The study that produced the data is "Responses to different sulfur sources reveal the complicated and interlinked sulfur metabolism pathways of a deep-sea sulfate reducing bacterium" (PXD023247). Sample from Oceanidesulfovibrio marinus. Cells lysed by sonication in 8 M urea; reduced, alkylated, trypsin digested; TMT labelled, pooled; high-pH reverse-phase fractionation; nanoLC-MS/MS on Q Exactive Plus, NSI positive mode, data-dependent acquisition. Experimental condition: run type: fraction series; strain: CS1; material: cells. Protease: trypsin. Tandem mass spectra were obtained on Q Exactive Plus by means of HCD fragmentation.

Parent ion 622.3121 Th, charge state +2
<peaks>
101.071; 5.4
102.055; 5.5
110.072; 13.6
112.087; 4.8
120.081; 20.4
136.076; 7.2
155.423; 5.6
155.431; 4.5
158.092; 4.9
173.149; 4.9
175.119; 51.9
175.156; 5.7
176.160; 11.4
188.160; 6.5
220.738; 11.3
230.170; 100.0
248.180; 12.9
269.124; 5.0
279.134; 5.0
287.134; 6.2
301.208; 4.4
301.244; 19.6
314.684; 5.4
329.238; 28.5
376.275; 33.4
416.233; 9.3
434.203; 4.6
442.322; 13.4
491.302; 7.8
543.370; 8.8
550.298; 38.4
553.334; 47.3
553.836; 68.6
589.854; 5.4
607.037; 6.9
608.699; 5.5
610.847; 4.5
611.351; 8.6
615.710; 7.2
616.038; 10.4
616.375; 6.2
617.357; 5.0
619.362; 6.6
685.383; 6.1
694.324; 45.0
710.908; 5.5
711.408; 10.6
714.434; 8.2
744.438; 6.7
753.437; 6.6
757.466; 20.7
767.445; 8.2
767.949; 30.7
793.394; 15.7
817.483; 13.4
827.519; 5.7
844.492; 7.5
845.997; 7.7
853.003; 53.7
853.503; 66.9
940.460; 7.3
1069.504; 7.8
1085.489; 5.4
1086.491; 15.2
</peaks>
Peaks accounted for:
* 175.119 = y1+ +R
* 550.298 = y4+ +VFE
* 416.233 = b2+ +[TMT6plex]-GE
* 694.324 = b4+ +YD
* 793.394 = b5+ +V
* 940.460 = b6+ +F
* 1069.504 = b7+ +E
* 158.092 = y1-NH3+
* 287.134 = y2-NH3+
* 434.203 = y3-NH3+
* 102.055 = E immonium
* 112.087 = R-NH3 immonium
* 120.081 = F immonium
* 136.076 = Y immonium
* 230.170 = intact tag
Sequence: [TMT6plex]-GEYDVFER
Confidence in the match: 0.99
PTMs: a TMT 6/10/11-plex tag on the N-terminus; Precursor mass error: +1.0 ppm; Backbone bonds with an ion: 5 of 7; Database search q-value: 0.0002; Protein: Nickel ABC transporter, nickel/metallophore periplasmic binding protein (nikA, A0ABX6NJP1); Position in protein: 212-219; Organism: Oceanidesulfovibrio marinus; Neutral mass: 1242.610 Da; Stretches of unproven order: G1-E2, Y3-D4